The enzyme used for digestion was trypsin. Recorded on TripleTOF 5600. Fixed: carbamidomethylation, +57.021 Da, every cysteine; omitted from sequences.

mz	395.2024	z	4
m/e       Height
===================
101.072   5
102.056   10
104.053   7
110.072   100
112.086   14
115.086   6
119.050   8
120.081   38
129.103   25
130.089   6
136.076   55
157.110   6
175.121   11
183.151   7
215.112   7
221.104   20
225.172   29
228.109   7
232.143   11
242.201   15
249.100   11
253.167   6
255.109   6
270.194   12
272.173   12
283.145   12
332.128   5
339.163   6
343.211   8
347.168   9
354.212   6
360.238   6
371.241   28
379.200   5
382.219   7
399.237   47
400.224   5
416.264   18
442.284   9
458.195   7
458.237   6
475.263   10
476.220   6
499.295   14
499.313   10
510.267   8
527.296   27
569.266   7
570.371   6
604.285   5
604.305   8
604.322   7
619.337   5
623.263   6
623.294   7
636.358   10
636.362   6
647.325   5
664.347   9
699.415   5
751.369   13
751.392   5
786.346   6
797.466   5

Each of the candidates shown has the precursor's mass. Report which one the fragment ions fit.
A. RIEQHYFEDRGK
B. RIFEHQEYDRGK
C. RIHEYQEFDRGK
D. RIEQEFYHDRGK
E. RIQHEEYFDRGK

The answer is A, RIEQHYFEDRGK. Ion types: b and y; matched: 8 for A, 3 for B, 4 for C, 5 for D and 4 for E.

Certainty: 99%
Fragment assignments:
360.238: y3
475.263: y4
604.305: y5
751.369: y6
270.194: b2
399.237: b3
527.296: b4
664.347: b5
129.103: y1-H2O
343.211: y3-NH3
458.237: y4-NH3
253.167: b2-NH3
510.267: b4-NH3
647.325: b5-NH3
242.201: a2
371.241: a3
636.358: a5
101.072: Imm-Q
102.056: Imm-E
110.072: Imm-H
112.086: Imm-R-NH3
120.081: Imm-F
136.076: Imm-Y